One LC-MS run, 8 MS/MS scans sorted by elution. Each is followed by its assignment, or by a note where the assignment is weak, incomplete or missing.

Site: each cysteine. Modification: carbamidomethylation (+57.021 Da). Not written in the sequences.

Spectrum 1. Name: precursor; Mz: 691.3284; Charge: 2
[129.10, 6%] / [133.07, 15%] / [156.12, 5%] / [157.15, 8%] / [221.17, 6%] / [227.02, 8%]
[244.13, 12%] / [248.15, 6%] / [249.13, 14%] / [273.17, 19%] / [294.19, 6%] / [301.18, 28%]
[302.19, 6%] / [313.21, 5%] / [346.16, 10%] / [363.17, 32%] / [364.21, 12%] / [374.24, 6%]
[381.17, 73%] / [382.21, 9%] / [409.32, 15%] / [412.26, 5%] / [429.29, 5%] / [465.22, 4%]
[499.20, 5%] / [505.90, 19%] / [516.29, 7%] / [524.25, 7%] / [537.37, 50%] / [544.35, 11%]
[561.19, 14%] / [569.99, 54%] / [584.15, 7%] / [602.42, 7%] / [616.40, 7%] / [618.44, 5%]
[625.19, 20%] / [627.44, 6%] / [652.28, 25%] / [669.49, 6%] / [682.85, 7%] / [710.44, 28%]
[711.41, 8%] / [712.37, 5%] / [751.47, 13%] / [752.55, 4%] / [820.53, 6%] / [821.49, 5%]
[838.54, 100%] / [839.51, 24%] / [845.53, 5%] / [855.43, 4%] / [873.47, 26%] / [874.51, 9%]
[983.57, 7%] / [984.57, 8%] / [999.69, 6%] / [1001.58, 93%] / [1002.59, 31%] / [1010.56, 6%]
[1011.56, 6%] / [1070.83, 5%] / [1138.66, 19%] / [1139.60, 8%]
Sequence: DQHYSVDYARK (99%)
Theoretical neutral mass: 1380.6422 Da | Precursor error: +0.0 ppm | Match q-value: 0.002 | Protein's organism: Fusarium oxysporum | Measured neutral mass: 1380.642 Da
Fragment ions: y7 at 838.54, y8 at 1001.58, b3 at 381.17, y9^2 at 569.99, y4 at 537.37, b3-H2O at 363.17, y8 iso1 at 1002.59, y5 at 652.28, y7 iso1 at 839.51, y9 at 1138.66, y6 at 751.47, b2 at 244.13, b4 at 544.35, b3 iso1 at 382.21, y9 iso1 at 1139.60, b2-NH3 at 227.02, y8-NH3 at 984.57, y8-H2O at 983.57, a4 at 516.29, y7-H2O at 820.53, y1-H2O at 129.10, y3 at 374.24, b7 at 845.53, y6 iso1 at 752.55

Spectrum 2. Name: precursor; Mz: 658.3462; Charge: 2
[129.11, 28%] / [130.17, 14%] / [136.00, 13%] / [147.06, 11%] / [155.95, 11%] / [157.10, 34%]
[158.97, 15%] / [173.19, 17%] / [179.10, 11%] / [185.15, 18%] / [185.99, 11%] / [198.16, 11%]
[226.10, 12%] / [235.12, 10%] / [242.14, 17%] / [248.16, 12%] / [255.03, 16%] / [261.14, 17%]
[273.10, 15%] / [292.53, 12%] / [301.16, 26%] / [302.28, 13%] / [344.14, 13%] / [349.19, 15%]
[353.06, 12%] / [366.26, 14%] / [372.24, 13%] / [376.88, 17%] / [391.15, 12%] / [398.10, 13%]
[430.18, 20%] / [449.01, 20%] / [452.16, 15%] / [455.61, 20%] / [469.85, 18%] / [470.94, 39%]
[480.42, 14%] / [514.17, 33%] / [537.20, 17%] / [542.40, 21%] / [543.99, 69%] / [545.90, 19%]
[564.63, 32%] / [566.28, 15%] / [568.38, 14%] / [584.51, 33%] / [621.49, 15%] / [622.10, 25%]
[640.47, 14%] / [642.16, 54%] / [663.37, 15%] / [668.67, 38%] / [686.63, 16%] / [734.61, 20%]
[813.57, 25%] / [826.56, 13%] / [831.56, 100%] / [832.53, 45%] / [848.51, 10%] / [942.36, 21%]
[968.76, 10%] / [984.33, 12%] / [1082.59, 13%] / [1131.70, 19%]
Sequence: IADGQPAGSAVTTK (99%)
Theoretical neutral mass: 1314.6779 Da | Precursor error: -0.1 ppm | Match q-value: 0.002 | Protein's organism: Fusarium oxysporum | Measured neutral mass: 1314.678 Da
Fragment ions: y9 at 831.56, y9 iso1 at 832.53, a2 at 157.10, y1-H2O at 129.11, y9-H2O at 813.57, y8 at 734.61, y12 at 1131.70, b2 at 185.15, y3 at 349.19, y7 at 663.37, y10^2 at 480.42, y2 at 248.16, y1 at 147.06

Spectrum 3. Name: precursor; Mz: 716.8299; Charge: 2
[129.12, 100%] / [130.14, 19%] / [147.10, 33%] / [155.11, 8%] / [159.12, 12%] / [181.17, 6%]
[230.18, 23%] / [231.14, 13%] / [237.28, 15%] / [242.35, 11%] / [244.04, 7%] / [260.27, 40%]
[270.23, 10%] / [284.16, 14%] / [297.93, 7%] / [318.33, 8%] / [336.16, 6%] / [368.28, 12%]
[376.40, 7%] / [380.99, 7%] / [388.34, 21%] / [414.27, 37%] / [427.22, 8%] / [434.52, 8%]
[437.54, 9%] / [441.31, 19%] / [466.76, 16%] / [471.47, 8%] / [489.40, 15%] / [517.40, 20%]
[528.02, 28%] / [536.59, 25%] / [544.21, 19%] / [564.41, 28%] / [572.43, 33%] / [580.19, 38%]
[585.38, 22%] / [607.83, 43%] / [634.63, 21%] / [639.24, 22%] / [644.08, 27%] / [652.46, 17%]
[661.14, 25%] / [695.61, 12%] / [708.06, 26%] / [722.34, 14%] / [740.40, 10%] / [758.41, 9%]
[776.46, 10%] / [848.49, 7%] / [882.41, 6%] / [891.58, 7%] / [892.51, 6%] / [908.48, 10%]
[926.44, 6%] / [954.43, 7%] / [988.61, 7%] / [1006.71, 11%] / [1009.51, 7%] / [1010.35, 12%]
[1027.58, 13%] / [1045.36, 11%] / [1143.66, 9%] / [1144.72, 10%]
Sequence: ECHDDTWTKLK (99%)
Theoretical neutral mass: 1431.6453 Da | Precursor error: -0.0 ppm | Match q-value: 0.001 | Protein's organism: Fusarium oxysporum | Measured neutral mass: 1431.645 Da
Fragment ions: y1-H2O at 129.12, y2 at 260.27, y1 at 147.10, y9^2 at 572.43, precursor-H2O^2 at 708.06, b5-H2O at 639.24, y3 at 388.34, y10^2 at 652.46, y4 at 489.40, imm. W at 159.12, y8 at 1006.71, y2-H2O at 242.35, b8 at 1045.36, b6-H2O at 740.40, y6 at 776.46, y9 at 1143.66, b6 or y6-H2O at 758.41, y4-H2O at 471.47, b3 at 427.22, y7 at 891.58, y8-H2O at 988.61, b7-H2O at 926.44

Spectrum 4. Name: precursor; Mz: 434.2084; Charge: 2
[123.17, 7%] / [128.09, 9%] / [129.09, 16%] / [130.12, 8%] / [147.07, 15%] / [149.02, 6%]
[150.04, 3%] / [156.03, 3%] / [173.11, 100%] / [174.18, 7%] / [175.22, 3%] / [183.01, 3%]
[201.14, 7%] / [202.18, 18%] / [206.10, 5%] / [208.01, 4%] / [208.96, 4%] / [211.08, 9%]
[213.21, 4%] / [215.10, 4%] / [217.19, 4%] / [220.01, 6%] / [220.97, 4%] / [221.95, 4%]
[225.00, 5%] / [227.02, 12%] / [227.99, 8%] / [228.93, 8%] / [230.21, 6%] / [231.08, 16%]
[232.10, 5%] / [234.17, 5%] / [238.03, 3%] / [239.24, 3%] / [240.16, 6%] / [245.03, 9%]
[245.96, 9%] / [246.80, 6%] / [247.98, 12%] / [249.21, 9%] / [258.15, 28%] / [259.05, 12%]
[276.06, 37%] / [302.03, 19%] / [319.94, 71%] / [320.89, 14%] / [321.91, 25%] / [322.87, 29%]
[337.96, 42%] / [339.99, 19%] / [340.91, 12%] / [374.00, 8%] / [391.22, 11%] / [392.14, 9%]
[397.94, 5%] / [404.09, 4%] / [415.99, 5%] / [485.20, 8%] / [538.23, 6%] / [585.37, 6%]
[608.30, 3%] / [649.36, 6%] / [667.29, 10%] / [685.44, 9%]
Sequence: SIEFDEK (80%)
Measured neutral mass: 866.402 Da
Fragment ions: a2 at 173.11, y2 at 276.06, y2-H2O at 258.15, a3 at 302.03, y1-H2O at 129.09, y1 at 147.07, y3 at 391.22, y5 at 667.29, b2 at 201.14, y4 at 538.23, b2-H2O at 183.01

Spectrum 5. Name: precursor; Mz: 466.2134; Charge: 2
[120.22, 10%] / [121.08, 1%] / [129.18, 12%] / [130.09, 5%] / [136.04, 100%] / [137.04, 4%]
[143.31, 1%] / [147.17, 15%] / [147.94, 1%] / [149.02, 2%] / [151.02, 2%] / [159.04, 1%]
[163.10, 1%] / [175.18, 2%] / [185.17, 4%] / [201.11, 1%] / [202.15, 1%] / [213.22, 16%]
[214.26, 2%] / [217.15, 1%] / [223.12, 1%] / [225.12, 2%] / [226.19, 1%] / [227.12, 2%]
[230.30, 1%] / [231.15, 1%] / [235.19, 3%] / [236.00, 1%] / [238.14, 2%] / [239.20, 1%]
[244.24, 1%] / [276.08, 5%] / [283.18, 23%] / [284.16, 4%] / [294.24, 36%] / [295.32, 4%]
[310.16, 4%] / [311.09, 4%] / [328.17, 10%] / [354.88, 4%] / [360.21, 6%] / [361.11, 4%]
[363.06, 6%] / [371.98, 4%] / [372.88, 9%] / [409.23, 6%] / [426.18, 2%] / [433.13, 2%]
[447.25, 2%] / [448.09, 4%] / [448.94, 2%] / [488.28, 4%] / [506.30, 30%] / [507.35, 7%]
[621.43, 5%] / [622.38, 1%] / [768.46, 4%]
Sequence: YFDPDFK (95%)
Theoretical neutral mass: 930.4123 Da | Precursor error: -0.1 ppm | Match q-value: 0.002 | Protein's organism: Fusarium oxysporum | Measured neutral mass: 930.412 Da
Fragment ions: y2 at 294.24, y4 at 506.30, a2 at 283.18, y1 at 147.17, y1-H2O at 129.18, imm. F at 120.22, y4 iso1 at 507.35, y3 at 409.23, y5 at 621.43, b2 at 311.09, y4-H2O at 488.28, y6 at 768.46, y5 iso1 at 622.38

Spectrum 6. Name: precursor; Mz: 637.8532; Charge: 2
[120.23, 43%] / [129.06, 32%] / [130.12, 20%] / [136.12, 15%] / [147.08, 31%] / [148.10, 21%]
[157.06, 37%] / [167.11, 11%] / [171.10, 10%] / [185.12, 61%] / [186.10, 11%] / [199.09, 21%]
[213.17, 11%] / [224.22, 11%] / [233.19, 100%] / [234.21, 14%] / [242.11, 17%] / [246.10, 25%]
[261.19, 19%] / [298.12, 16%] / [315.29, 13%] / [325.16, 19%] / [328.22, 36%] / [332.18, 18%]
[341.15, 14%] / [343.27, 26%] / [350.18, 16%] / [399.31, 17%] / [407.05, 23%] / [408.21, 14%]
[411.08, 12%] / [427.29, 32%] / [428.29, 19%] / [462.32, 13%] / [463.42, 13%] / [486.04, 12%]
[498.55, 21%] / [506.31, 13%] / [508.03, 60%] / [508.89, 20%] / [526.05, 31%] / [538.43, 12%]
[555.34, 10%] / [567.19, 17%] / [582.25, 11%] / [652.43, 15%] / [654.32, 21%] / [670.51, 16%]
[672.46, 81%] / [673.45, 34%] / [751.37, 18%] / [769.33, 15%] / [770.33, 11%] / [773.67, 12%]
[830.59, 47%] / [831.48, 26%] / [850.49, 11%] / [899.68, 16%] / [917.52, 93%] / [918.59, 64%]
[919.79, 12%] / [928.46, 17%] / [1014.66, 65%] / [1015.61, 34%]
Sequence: FLPSGTPTEVVK (99%)
Theoretical neutral mass: 1273.6918 Da | Precursor error: +0.0 ppm | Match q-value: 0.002 | Protein's organism: Fusarium oxysporum | Measured neutral mass: 1273.692 Da
Fragment ions: a2 at 233.19, y9 at 917.52, y6 at 672.46, y10 at 1014.66, y9 iso1 at 918.59, y10^2 at 508.03, y8 at 830.59, y6 iso1 at 673.45, y10 iso1 at 1015.61, b4-H2O at 427.29, y1-H2O at 129.06, y1 at 147.08, y8 iso1 at 831.48, y2 at 246.10, b2 at 261.19, y7 at 773.67

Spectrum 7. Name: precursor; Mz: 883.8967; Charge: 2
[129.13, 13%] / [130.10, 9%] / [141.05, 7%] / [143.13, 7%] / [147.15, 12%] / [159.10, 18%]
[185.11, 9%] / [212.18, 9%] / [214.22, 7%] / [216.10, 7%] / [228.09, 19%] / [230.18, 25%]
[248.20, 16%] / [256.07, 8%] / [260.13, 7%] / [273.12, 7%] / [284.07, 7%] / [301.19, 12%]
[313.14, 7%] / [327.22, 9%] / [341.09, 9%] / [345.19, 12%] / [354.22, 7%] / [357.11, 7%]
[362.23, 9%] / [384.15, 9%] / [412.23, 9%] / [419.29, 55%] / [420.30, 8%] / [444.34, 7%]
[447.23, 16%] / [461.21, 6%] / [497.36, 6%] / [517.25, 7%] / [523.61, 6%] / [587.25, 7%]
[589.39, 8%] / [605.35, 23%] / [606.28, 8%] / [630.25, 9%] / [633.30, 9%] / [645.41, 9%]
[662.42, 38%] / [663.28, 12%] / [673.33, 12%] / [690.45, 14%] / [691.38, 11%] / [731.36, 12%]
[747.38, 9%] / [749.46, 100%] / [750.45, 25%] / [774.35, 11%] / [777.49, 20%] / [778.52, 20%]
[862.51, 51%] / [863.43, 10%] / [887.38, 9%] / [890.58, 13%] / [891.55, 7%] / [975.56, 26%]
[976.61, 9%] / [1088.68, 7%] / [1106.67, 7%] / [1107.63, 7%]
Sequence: [Acetyl]-SSTEGMINGGSSSANPTK (55%)
Measured neutral mass: 1765.779 Da
Fragment ions: a4 at 419.29, b8 at 862.51, y2-H2O at 230.18, y2 at 248.20, b4 at 447.23, y1-H2O at 129.13, y3 at 345.19, y1 at 147.15, b7-NH3 at 731.36, y8-NH3 at 774.35, b8 iso1 at 863.43, y3-H2O at 327.22, y10-H2O^2 at 444.34

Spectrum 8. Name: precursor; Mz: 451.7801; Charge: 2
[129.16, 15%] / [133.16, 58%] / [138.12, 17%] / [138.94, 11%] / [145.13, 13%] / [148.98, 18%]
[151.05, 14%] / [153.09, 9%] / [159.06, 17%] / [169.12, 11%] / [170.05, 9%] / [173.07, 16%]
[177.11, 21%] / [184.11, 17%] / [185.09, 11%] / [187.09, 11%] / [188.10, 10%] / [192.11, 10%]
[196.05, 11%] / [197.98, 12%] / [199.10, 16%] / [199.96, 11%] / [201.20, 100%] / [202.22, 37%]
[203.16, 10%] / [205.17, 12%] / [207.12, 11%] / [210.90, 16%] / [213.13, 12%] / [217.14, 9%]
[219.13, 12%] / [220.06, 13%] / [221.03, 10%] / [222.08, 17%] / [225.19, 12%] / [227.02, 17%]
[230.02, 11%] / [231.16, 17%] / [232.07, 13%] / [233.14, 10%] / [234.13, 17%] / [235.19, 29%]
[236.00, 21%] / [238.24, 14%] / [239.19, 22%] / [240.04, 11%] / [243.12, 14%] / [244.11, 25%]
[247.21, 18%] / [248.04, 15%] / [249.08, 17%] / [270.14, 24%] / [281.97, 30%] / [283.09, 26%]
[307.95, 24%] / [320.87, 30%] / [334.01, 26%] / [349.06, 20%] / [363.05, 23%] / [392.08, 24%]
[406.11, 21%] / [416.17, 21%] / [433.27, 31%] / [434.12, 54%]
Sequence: no confident match
Measured neutral mass: 901.546 Da

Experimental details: The sample originates from Fusarium oxysporum f. sp. lycopersici 4287. The study looks for fungal effectors (Early Root Compatibility effectors) that Fusarium oxysporum secretes during early growth on host and non-host plant roots. Secreted proteins were profiled by LC-MS/MS from apoplastic fluid of infected tomato roots or from fungal culture filtrate. Only one run, likely a culture filtrate sample, is included here. Apoplastic fluid or culture filtrate concentrated on 3 kDa cutoff Amicon columns, separated by SDS-PAGE, gel pieces excised and in-gel trypsin digested; LC-MS/MS on LTQ Orbitrap Elite. Sample conditions: strain: 4287; extract: secreted proteins, 3 kDa cutoff concentrate, in-gel trypsin digest. The protein sample was treated with trypsin for digestion. Mass spectrometer: LTQ Orbitrap Elite. Fragment masses are of low resolution, good to about 0.5 m/z.